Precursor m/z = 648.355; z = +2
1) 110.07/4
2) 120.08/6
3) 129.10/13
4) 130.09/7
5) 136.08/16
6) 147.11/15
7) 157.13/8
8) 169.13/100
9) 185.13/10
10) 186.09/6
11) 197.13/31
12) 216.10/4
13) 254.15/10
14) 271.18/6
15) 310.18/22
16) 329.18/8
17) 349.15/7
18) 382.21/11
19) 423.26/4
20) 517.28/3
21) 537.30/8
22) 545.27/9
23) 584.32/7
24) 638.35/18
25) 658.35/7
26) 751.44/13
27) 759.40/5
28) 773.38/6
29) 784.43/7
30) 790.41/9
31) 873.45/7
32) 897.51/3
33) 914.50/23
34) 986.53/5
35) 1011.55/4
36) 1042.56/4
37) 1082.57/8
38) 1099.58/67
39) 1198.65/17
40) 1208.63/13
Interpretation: PVGQYITNIYK
Reliability: confident, 99%
Next best: none
Molecular formula: C61H94N14O17 | Explained intensity: 83% | Backbone bonds with an ion: 10 of 10 | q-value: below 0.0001 | From protein: Alpha-mannosidase (SMACR_00353, A0A8S8ZHH8) | Residues: 22-32 | Protein's organism: Sordaria macrospora
Fragment assignments: y1 at 147.11 | y2 at 310.18 | y3 at 423.26 | y4 at 537.30 | y5 at 638.35 | y6 at 751.44 | y7 at 914.50 | y8 at 1042.56 | y9 at 1099.58 | y10 at 1198.65 | b2 at 197.13 | b3 at 254.15 | b4 at 382.21 | b5 at 545.27 | b6 at 658.35 | b7 at 759.40 | b8 at 873.45 | b9 at 986.53 | y1-H2O at 129.10 | y1-NH3 at 130.09 | a2 at 169.13 | a5 at 517.28 | int. GQ at 186.09 | int. TN at 216.10 | int. ITN at 329.18 | int. GQY at 349.15 | Y immonium at 136.08

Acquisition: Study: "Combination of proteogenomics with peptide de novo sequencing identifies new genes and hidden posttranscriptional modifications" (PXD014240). Biological source: Sordaria macrospora. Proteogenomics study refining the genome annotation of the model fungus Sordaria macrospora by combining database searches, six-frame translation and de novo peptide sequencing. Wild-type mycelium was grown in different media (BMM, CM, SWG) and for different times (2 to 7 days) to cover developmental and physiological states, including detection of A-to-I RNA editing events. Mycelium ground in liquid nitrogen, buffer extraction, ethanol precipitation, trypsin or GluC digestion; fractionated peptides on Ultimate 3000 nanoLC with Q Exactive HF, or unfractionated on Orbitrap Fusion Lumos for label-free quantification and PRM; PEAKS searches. Sample conditions: strain: R19027 (wild type); genotype: wild type; genome: PRJNA391581; material: mycelium; time: 7 days; medium: BMM liquid medium; method: trypsin digestion, pH 8. Protease used: trypsin.